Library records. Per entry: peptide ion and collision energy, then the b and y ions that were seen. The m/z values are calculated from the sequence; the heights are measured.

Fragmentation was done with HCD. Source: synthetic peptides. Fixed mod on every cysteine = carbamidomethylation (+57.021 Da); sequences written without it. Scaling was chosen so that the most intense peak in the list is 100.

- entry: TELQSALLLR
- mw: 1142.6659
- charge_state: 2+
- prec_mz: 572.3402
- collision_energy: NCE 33
175.119;11 = y_1
231.098;100 = b_2
288.203;9 = y_2
344.182;12 = b_3
400.753;2 = y_7(2+)
401.287;11 = y_3
457.295;1 = y_8(2+)
472.240;1 = b_4
514.371;13 = y_4
585.408;17 = y_5
672.440;73 = y_6
800.499;46 = y_7
913.583;41 = y_8
1042.625;1 = y_9

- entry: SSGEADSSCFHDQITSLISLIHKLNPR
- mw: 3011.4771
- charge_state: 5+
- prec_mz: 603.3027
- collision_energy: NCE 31
175.071;37 = b_2
175.119;7 = y_1
232.093;3 = b_3
272.172;16 = y_2
314.200;9 = y_5(2+)
330.878;1 = y_8(3+)
361.135;19 = b_4
382.730;32 = y_6(2+)
386.215;15 = y_3
397.584;6 = y_10(3+)
432.173;8 = b_5
435.278;1 = y_11(3+)
439.272;20 = y_7(2+)
495.814;15 = y_8(2+)
499.299;31 = y_4
539.330;100 = y_9(2+)
547.199;8 = b_6
595.872;88 = y_10(2+)
627.394;38 = y_5
640.728;2 = b_12(2+)
652.414;30 = y_11(2+)
662.381;6 = y_17(3+)
695.930;81 = y_12(2+)
704.757;22 = b_13(2+)
711.404;2 = y_18(3+)
746.454;37 = y_13(2+)
764.453;55 = y_6
764.748;9 = y_19(3+)
793.758;10 = y_20(3+)
822.769;10 = y_21(3+)
861.111;6 = y_22(3+)
877.537;18 = y_7
884.790;8 = y_23(3+)
1077.653;16 = y_9
1190.737;2 = y_10

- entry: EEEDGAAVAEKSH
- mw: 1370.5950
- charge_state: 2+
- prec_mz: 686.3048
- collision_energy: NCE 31
156.077;44 = y_1
243.109;30 = y_2
259.092;31 = b_2
371.204;29 = y_3
388.135;11 = b_3
435.227;25 = y_9(2+)
500.246;22 = y_4
557.262;22 = y_11(2+)
571.283;100 = y_5
670.352;66 = y_6
702.258;14 = b_7
741.389;87 = y_7
812.426;22 = y_8
869.448;35 = y_9
984.474;26 = y_10
1113.517;19 = y_11

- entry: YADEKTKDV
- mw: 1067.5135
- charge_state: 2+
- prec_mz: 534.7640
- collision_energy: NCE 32
118.086;7 = y_1
233.113;22 = y_2
235.108;57 = b_2
350.135;23 = b_3
360.200;10 = y_6(2+)
361.208;18 = y_3
417.714;33 = y_7(2+)
453.232;33 = y_8(2+)
462.256;28 = y_4
476.225;22 = b_8(2+)
479.177;8 = b_4
590.351;32 = y_5
708.320;7 = b_6
719.393;30 = y_6
834.420;100 = y_7
836.415;9 = b_7
905.457;64 = y_8
951.442;6 = b_8